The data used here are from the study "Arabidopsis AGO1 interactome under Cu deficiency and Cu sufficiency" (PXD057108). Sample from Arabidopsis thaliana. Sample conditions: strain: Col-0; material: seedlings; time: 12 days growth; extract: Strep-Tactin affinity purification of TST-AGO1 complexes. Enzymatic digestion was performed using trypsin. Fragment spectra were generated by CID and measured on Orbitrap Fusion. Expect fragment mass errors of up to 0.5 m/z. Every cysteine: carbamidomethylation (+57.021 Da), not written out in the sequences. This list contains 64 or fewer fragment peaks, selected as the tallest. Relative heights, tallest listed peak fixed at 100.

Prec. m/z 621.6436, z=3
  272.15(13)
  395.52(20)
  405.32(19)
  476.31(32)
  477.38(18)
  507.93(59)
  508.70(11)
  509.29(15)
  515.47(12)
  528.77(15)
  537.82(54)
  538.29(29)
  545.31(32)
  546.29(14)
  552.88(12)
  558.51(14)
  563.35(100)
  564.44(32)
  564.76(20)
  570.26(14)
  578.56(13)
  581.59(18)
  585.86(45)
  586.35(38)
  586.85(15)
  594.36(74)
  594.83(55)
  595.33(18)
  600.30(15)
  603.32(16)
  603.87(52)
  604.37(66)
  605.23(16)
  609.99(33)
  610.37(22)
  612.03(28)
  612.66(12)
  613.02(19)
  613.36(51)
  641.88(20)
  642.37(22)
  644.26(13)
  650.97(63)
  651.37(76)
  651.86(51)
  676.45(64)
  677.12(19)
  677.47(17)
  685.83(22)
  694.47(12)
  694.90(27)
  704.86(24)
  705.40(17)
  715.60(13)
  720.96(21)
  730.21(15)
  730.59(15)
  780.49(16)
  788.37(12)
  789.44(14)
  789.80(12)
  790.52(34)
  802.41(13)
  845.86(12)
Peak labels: b(3)-H2O+ = 272.15, y(3)+ = 405.32, y(4)+ = 476.31, b(10)++ = 537.82, y(5)+ = 563.35, y(5)+ isotope = 564.44, b(11)++ = 594.36, b(12)++ = 650.97, y(6)+ = 676.45, b(13)++ = 694.47, b(15)++ = 780.49, y(7)+ = 789.44
Proposed peptide: SSDPKSQDTQLLSATER
Confidence in the match: 0.99
Alternative assignments: none found
Monoisotopic mass: 1861.9017 Da
Precursor mass error: +3.9 ppm
Bond coverage: 6 of 16
Residues the ladder does not order: S1-Q10, E16-R17